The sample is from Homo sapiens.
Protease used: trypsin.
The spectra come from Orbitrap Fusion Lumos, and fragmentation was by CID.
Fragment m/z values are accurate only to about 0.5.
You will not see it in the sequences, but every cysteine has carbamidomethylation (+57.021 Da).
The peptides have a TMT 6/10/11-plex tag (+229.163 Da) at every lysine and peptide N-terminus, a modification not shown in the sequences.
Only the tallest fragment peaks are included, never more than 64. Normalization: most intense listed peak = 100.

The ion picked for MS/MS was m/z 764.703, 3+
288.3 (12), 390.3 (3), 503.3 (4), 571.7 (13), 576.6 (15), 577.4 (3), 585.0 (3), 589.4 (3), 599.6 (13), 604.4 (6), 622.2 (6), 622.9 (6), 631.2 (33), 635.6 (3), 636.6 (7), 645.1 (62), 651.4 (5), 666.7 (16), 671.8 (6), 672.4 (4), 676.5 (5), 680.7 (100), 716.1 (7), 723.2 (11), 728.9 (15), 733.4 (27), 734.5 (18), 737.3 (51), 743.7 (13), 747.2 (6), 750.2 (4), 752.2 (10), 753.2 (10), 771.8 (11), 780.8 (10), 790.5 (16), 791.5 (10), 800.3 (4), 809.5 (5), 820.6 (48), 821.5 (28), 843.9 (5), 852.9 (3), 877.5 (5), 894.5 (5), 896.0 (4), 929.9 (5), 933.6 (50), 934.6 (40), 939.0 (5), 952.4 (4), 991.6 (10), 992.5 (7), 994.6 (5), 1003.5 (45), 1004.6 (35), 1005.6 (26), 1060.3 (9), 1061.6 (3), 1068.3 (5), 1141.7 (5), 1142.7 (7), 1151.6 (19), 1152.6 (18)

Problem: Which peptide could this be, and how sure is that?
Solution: CLTGESNCHALSGSTAELR (99%)

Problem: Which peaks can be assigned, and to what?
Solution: 288.3 is y2 | 589.4 is y5 | 676.5 is y6 | 733.4 is y7 | 820.6 is y8 | 933.6 is y9 | 1141.7 is y11 | 571.7 is y11 2+ | 651.4 is y12 2+ | 752.2 is y14 2+ | 390.3 is b1 | 503.3 is b2 | 604.4 is b3 | 790.5 is b5 | 877.5 is b6 | 991.6 is b7 | 1151.6 is b8 | 645.1 is b9 2+ | 680.7 is b10 2+ | 737.3 is b11 2+ | 780.8 is b12 2+ | 791.5 is b5 isotope | 821.5 is y8 isotope | 992.5 is b7 isotope

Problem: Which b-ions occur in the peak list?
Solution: b1, b2, b3, b5, b6, b7, b8, b9, b10, b11 and b12.

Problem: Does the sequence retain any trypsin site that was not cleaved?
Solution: None were missed.